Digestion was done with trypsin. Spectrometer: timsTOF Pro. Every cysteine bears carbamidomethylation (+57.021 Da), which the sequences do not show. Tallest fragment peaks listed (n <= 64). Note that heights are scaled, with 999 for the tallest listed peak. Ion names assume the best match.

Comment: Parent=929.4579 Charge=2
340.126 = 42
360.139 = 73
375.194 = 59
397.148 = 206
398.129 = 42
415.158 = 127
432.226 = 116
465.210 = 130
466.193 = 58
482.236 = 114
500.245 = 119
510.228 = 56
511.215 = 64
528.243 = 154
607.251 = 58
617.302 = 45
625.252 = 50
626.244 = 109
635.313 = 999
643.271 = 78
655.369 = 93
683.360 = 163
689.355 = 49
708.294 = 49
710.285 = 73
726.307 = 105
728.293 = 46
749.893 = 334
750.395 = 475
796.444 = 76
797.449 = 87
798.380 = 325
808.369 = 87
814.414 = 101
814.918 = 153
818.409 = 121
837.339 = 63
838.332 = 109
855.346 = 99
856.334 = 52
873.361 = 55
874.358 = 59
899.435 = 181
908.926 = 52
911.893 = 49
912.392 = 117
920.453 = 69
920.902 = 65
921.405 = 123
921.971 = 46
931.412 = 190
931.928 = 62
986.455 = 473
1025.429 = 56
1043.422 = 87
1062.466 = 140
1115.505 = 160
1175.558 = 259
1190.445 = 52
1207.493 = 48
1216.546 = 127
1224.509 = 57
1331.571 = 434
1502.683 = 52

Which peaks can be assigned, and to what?
432.226,y3 +QER
689.355,y5 +KE
818.409,y6 +E
1062.466,y8 +DE
1175.558,y9 +L
749.893,y12^2+ +PLI
814.414,y13^2+ +E
360.139,b3 +TEE
683.360,b6 +PLI
796.444,b7 +L
655.369,a6
920.453,precursor-H2O^2+
750.395,y12^2+ 13C
814.918,y13^2+ 13C

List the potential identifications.
- TEEPLILDEEKEQER [99%]

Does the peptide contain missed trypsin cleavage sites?
Number missed: 1, directly after K11.

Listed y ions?
y3, y5, y6, y8, y9, y12 and y13.

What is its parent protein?
Small-subunit processome Utp12 domain-containing protein (EDS130_LOCUS20129, A0A814LI89, Adineta ricciae), residues 700 to 714; the same sequence is also encoded elsewhere (other genes: 6).

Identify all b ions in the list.
b3, b6 and b7.